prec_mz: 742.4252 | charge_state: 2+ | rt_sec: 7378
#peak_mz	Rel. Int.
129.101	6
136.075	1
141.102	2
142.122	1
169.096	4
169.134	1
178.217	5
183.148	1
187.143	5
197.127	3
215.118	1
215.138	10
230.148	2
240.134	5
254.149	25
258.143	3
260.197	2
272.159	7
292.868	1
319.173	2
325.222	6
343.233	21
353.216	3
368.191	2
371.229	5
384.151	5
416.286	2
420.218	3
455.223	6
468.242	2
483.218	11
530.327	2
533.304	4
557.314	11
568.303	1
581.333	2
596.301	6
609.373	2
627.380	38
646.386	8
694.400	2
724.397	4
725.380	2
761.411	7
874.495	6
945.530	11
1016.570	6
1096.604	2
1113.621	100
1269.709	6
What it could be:
* LTGVPAALDLITSGR, very strong
Molecular formula: C65H114N18O21 | Calculated monoisotopic mass: 1482.8406 Da | Backbone bonds with an ion: 11 of 14 | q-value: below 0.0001 | Taxon: Homo sapiens | Order not fixed by the main ion series: L1-T2, S13-R15
Ion assignments: {"internal-PA-CO": 141.102, "internal-PA": 169.096, "a2": 187.143, "b2-H2O": 197.127, "b2": 215.138, "internal-PAA": 240.134, "b3-H2O": 254.149, "internal-TGV": 258.143, "b3": 272.159, "y3": 319.173, "a4": 343.233, "b4-H2O": 353.216, "b4": 371.229, "y4": 420.218, "internal-PAALD": 468.242, "y5": 533.304, "y11++": 557.314, "y6": 646.386, "y7": 761.411, "y8": 874.495, "y9": 945.530, "y10": 1016.570, "y11-NH3": 1096.604, "y11": 1113.621, "y13": 1269.709}

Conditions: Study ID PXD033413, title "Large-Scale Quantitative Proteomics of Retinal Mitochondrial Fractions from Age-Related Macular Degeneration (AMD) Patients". The biological source of the sample is Homo sapiens. Conditions of this sample: material: retinal pigment epithelium, organelle-enriched fraction; clinical group: no AMD (Minnesota Grading System stage 1). Enzyme: trypsin. Mass spectrometer used: Orbitrap Fusion Lumos.